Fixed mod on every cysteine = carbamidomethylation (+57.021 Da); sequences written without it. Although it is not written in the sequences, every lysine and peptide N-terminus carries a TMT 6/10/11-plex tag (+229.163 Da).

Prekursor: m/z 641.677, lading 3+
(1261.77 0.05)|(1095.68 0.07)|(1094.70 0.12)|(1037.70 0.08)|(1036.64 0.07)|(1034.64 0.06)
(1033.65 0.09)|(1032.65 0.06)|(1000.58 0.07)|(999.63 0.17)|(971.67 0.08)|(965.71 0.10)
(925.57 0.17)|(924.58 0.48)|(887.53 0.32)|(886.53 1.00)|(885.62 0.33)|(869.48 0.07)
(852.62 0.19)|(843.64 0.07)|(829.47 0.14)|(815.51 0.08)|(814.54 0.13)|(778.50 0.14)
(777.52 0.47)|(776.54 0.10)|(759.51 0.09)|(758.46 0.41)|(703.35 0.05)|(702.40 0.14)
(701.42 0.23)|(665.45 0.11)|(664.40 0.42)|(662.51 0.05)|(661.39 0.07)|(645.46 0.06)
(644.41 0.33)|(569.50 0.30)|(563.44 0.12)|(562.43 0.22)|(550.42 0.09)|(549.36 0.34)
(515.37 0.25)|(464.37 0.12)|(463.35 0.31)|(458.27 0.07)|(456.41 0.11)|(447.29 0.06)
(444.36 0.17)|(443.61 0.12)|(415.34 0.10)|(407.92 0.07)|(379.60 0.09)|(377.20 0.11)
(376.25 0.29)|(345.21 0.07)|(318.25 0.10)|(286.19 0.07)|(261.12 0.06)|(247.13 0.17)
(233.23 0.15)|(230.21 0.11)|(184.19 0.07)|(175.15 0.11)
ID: DVAENAGLFIDFVQR - very high, 99%
Modified residues: only the fixed ones
Elemental formula: C84[13C]4H136N21[15N]O26
Intensity explained: 57%
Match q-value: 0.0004
Protein: Pogo transposable element with ZNF domain (POGZ, Q7Z3K3)
Organism: Homo sapiens
Neutral mass: 1922.009 Da
Ions assigned:
886.53  b_7
924.58  y_7
777.52  y_6
664.40  y_5
758.46  b_5
549.36  y_4
644.41  b_4
887.53  b_7 isotope
515.37  b_3
999.63  b_8
444.36  b_2
925.57  y_7 isotope
829.47  b_6
778.50  y_6 isotope
1094.70  y_9
443.61  b_7++
175.15  y_1
665.45  y_5 isotope
415.34  b_6++
550.42  y_4 isotope
1037.70  y_8
1095.68  y_9 isotope
286.19  y_2-NH3
869.48  b_7-NH3
345.21  b_1
1000.58  b_8 isotope
645.46  b_4 isotope
1261.77  y_11-H2O

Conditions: Biological source: Homo sapiens. Protein digestion was performed with trypsin. The peptide ions were fragmented by HCD; the mass spectrometer was Orbitrap Fusion. The fragment scans are low resolution (about ±0.5 m/z).